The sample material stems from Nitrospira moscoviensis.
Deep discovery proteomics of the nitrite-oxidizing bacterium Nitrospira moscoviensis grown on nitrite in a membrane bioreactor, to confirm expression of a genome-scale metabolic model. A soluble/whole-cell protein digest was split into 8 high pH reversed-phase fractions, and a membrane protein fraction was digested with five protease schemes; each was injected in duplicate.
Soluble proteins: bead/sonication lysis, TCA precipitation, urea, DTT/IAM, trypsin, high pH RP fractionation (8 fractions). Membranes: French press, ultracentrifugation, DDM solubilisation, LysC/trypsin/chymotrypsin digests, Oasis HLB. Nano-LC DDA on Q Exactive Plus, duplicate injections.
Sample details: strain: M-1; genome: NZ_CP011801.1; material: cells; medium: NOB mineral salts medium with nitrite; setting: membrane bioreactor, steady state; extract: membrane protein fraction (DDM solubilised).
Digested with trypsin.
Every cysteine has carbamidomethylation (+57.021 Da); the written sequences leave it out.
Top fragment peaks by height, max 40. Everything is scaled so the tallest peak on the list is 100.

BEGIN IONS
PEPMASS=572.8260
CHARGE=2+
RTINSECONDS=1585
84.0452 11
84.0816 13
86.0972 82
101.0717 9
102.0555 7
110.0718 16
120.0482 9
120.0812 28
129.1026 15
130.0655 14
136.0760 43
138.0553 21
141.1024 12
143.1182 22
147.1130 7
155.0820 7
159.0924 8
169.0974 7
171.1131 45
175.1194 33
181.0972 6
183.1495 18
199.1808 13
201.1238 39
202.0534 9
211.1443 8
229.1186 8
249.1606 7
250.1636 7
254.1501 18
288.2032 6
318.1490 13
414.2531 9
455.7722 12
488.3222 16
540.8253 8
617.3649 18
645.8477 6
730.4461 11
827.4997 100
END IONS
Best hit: VAM[Oxidation]PLESLLR (0.99)
PTMs: oxidation on M3
Theoretical neutral mass: 1143.6322 Da
Matched intensity: 63%
Cleavages seen: 7 of 9
Protein's organism: Nitrospira moscoviensis
Precursor neutral mass: 1143.637 Da
Identified fragments: 175.1194 (y1 +R); 288.2032 (y2 +L); 488.3222 (y4 +SL); 617.3649 (y5 +E); 730.4461 (y6 +L); 827.4997 (y7 +P); 414.2531 (y7^2); 171.1131 (b2 +VA); 318.1490 (b3 +M[Oxidation]); 254.1501 (b3-64); 143.1182 (a2); 540.8253 (precursor-64^2); 183.1495 (int PL-28); 201.1238 (int SL); 211.1443 (int PL); 84.0452 (immonium E-18); 86.0972 (immonium L/I); 102.0555 (immonium E)